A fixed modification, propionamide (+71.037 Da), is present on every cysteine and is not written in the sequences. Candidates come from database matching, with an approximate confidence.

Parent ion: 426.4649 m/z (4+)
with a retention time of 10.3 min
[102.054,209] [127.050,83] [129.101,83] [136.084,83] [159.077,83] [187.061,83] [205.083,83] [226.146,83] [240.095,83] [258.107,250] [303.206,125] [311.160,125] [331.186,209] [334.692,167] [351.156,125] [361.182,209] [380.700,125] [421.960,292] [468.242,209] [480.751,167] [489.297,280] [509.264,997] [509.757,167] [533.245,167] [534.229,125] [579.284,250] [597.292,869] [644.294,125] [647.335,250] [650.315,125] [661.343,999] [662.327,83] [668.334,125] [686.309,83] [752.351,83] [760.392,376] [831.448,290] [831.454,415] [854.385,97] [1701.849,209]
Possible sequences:
1. EVKEEAGEAVGDWRK (0.90)
Modified residues: none
Elemental formula: C73H115N21O26
Monoisotopic mass: 1701.8322 Da
Precursor mass error: -1.0 ppm
Share of listed intensity explained: 54%
Bond coverage: 5 of 14
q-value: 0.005
Source protein: Troponin I2, fast skeletal type (A0A8P4K913)
Residues: 134-148
Organism: Dicentrarchus labrax
Order not shown by the fragments: E1-A6, A9-V10, G11-D12, W13-K15
Assignments: 102.054 is a1, 129.101 is y1-H2O, 258.107 is internal EAG, 421.960 is prec-H2O++++, 468.242 is b4-H2O, 480.751 is y8++, 489.297 is y3, 509.264 is y9++, 597.292 is b5-H2O, 661.343 is y5, 668.334 is b6-H2O, 831.448 is y7, 854.385 is b8-H2O

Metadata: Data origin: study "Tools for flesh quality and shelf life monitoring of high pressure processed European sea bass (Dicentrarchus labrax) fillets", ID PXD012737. Organism: Dicentrarchus labrax. Sample conditions: run type: pooled QC. Protease: trypsin. The instrument was TripleTOF 5600.